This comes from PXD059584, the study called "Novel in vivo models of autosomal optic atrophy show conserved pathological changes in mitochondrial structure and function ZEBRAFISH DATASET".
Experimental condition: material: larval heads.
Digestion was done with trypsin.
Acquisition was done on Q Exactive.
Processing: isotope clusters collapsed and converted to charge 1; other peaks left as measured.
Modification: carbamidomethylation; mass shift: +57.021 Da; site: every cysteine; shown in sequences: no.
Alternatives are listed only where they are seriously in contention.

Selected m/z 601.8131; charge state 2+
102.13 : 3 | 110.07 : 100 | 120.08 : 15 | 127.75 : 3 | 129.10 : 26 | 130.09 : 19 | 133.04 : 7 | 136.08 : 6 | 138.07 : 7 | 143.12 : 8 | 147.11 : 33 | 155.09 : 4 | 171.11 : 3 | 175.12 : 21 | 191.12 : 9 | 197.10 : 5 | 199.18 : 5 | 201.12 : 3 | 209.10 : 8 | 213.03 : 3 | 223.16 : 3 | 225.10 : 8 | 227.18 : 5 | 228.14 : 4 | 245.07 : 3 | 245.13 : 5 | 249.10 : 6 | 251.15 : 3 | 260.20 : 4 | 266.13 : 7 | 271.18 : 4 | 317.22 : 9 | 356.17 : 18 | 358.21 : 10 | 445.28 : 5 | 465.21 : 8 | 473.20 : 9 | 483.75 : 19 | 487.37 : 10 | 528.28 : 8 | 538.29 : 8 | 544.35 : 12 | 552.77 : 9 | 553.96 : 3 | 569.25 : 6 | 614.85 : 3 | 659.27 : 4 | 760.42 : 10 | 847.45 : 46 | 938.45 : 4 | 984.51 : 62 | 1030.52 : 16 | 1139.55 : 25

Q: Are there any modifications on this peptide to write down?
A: None to report.

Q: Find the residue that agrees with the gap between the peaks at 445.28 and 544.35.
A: The two peaks differ by 99.07; this matches valine (V), residue mass 99.07.

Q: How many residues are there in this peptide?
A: Residue count: 12.

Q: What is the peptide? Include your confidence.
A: FAHSTDVGAGLK (confidence 99%)

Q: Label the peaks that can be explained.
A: 110.07 [imm H] | 984.51 [y10] | 847.45 [y9] | 147.11 [y1] | 129.10 [y1-18] | 130.09 [y1-17] | 483.75 [y10-18^2] | 356.17 [b3] | 120.08 [imm F] | 544.35 [y6] | 760.42 [y8] | 191.12 [a2] | 317.22 [y3] | 225.10 [int(HS)] | 528.28 [y11^2] | 209.10 [int(AH)] | 143.12 [int(GL-28)] | 445.28 [y5] | 197.10 [int(HS-28)] | 260.20 [y2] | 659.27 [b6] | 171.11 [int(GL)]

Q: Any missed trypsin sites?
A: Count: 0.

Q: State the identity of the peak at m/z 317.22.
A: You are looking at y3 at m/z 317.22, which corresponds to the last 3 residues (GLK), charge 1+.

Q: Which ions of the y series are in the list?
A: y1, y2, y3, y5, y6, y8, y9, y10 and y11.